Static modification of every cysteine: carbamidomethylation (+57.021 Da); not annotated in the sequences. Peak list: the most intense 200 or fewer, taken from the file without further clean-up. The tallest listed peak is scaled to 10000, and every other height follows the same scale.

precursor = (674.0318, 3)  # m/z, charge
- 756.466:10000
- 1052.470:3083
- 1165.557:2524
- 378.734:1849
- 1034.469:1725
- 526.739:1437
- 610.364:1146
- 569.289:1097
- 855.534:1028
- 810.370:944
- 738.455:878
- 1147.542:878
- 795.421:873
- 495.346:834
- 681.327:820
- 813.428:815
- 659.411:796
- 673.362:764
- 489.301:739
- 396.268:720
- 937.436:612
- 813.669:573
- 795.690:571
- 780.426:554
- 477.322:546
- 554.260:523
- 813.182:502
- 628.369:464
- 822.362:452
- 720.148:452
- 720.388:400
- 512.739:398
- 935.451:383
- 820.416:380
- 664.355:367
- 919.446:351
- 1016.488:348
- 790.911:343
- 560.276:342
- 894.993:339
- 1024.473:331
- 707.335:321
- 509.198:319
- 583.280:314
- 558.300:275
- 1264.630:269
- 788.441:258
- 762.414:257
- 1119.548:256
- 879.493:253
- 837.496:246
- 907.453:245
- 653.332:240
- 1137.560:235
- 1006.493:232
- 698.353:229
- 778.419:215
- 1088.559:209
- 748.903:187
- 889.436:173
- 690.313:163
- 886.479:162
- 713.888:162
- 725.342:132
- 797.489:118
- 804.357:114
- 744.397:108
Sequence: MVDVLVEQNIVPGIKVDK plus an aluminium ion in place of three protons (+23.958 Da), site not determined [weak]
Measured neutral mass: 2019.074 Da
Ions assigned: 489.30 [y4+], 659.41 [y6+], 756.47 [y7+], 378.73 [y7++], 855.53 [y8+], 788.44 [y14++], 558.30 [b5+], 810.37 [b7+], 1052.47 [b9+], 1165.56 [b10+], 1264.63 [b11+], 738.46 [y7-H2O+], 886.48 [y16-H2O++], 1034.47 [b9-H2O+], 1147.54 [b10-H2O+], 1024.47 [a9+], 1137.56 [a10+], 509.20 [internal E[Cation:Al]QNI]

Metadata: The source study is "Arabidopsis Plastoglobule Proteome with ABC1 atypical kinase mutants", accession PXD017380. Sample: Arabidopsis thaliana. Digestion was done with trypsin. Measurements were performed with Q Exactive as the instrument.